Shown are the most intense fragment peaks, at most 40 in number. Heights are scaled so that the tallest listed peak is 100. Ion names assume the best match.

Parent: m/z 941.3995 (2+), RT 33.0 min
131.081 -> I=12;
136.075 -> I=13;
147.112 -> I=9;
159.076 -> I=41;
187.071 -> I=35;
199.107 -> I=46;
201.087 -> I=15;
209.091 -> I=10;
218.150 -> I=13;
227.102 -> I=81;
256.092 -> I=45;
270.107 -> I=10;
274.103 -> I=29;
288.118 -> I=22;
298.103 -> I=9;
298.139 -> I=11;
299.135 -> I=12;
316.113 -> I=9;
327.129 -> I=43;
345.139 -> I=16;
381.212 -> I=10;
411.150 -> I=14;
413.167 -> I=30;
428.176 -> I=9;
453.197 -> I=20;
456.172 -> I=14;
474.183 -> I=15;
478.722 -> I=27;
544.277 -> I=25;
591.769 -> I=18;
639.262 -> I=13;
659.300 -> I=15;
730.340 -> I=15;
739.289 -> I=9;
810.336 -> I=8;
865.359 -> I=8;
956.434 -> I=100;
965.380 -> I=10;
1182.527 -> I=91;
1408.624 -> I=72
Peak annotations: y8 at 956.43, y10 at 1182.53, int(EP) at 227.10, y12 at 1408.62, int(EP-28) at 199.11, b3-18 at 256.09, b4-18 at 327.13, a2 at 159.08, b2 at 187.07, int(PEAD) at 413.17, b3 at 274.10, y8^2 at 478.72, y4 at 544.28, int(ESA) at 288.12, int(EPEP) at 453.20, y10^2 at 591.77, b4 at 345.14, int(AE) at 201.09, y5 at 659.30, y6 at 730.34, b5 at 474.18, b5-18 at 456.17, y2 at 218.15, imm Y at 136.08, int(PEPEAD) at 639.26, int(AEP) at 298.14, y3 at 381.21, int(ESA-18) at 270.11, int(EP-18) at 209.09, int(EAD) at 316.11, int(PEADYY) at 739.29, int(EAD-18) at 298.10, y1 at 147.11
Candidate sequences:
1) GESAEPEPEPEADYYAK [confident, 99%]
Formula: C82H116N18O33; Monoisotopic mass: 1880.7952 Da; Species: Homo sapiens; Neutral mass: 1880.784 Da

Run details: The biological material was derived from Homo sapiens. Dissociation method: HCD.